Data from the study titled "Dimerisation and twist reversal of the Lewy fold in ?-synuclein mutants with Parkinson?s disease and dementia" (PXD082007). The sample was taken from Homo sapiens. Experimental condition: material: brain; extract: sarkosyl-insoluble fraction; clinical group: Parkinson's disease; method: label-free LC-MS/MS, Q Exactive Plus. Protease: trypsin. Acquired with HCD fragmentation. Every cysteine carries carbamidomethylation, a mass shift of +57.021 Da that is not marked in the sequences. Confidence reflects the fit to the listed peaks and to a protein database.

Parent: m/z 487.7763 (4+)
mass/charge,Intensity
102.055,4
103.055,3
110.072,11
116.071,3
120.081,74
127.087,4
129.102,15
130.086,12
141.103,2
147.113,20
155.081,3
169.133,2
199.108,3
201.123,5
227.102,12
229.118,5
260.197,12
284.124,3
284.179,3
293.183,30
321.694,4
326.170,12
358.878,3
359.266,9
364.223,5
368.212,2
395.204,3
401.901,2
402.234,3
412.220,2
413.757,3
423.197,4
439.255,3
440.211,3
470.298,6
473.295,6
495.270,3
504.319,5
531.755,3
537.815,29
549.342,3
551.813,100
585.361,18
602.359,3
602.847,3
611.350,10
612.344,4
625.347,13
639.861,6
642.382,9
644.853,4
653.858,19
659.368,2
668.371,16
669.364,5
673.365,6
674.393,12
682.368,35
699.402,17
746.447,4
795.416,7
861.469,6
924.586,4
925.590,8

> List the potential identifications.
LMRAVRVFEFGGPEVLK - 99%

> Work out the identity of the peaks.
  102.055 imm(E)
  120.081 imm(F)
  127.087 int GP-CO
  129.102 y1-H2O
  130.086 y1-NH3
  147.113 y1
  155.081 int GP
  199.108 int PE-CO
  201.123 int EV-CO
  227.102 int PE
  229.118 int EV
  260.197 y2
  284.124 int GPE
  284.179 y5-H2O²⁺
  293.183 y5²⁺
  321.694 y6²⁺
  326.170 int PEV
  359.266 y3
  364.223 b6²⁺
  368.212 b9³⁺
  413.757 b7²⁺
  439.255 int PEVL
  470.298 y4-H2O
  551.813 b9²⁺
  585.361 y5
  612.344 y16³⁺
  625.347 b10²⁺
  642.382 y6
  644.853 b11-H2O²⁺
  653.858 b11²⁺
  673.365 b12-H2O²⁺
  682.368 b12²⁺
  699.402 y7
  795.416 b14²⁺